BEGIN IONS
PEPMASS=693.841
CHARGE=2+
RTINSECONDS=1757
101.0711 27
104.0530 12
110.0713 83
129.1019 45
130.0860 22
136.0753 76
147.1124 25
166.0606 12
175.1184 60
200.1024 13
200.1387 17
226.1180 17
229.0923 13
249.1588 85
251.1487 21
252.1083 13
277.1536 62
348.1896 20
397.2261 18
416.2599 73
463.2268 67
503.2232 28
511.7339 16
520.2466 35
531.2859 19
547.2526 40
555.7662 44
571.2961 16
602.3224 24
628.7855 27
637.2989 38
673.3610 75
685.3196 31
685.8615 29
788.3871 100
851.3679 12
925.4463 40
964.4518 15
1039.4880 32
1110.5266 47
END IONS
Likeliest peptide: IYANHDAADQLR
How sure: firm, 99%
Lower-ranked matches: none close
Formula: C59H91N19O20
Cleavages seen: 10 of 11
Protein: Inter-alpha-trypsin inhibitor heavy chain 2 (ITIH2, A0A671XUQ4)
Residues: 469-480
Observed mass: 1385.667 Da
Residues the ladder does not order: Q10-L11
Peak assignments: y1 +R = 175.1184, y3 +QL = 416.2599, y4 +D = 531.2859, y5 +A = 602.3224, y6 +A = 673.3610, y7 +D = 788.3871, y8 +H = 925.4463, y8++ = 463.2268, y9 +N = 1039.4880, y9++ = 520.2466, y10 +A = 1110.5266, y10++ = 555.7662, y11++ +Y = 637.2989, b2 +IY = 277.1536, b3 +A = 348.1896, y9-NH3++ = 511.7339, y10-NH3++ = 547.2526, y11-NH3++ = 628.7855, a2 = 249.1588, prec-NH3++ = 685.3196, int(NH) = 252.1083, imm. Q = 101.0711, imm. H = 110.0713, imm. Y = 136.0753

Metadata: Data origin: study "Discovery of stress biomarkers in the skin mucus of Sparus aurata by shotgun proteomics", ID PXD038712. Source organism: Sparus aurata. Sample details: material: skin mucus; treatment: hypoxia. Digestion was done with trypsin. The data come from Q Exactive.